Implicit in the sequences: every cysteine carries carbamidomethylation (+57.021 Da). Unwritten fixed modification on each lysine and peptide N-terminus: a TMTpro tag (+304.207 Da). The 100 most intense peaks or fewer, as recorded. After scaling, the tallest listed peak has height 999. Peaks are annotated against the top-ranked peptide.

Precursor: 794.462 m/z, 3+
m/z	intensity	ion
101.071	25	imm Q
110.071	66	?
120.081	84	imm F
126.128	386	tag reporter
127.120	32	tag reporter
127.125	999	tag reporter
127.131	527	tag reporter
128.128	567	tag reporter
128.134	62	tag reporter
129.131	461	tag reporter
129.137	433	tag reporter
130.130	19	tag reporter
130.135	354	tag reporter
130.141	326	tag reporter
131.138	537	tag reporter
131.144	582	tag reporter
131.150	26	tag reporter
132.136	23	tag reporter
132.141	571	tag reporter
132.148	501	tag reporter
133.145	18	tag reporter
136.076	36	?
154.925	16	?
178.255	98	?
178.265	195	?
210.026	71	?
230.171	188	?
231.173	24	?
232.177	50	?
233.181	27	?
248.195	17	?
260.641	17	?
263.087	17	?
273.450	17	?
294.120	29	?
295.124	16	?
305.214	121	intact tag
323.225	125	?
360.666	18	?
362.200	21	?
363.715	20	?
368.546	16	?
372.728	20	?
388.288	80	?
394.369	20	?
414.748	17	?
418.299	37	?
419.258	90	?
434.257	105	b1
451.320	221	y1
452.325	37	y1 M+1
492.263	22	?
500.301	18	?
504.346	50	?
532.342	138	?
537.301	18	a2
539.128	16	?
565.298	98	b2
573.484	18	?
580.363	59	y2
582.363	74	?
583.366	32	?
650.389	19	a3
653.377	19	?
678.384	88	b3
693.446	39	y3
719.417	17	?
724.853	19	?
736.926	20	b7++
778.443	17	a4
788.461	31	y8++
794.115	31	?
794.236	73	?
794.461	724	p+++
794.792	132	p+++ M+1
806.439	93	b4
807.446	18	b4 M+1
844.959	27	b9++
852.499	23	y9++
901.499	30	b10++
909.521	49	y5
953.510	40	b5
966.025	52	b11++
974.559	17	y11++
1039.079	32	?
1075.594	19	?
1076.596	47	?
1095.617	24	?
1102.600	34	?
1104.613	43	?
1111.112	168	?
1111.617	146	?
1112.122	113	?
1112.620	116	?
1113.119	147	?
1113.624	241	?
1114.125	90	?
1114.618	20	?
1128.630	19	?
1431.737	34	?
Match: EMIQFSKDTLEK
Conf.: firm
Runners-up: nothing close
Explained intensity: 73%; Cleavages seen: 9 of 11; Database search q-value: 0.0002; Taxon: Mus musculus

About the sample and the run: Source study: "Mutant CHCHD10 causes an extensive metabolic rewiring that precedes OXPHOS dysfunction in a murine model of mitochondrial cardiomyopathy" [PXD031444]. Organism(s): Mus musculus. Sample conditions: material: heart. The protease here was trypsin. The peptide ions were fragmented by HCD; the mass spectrometer was Orbitrap Fusion Lumos.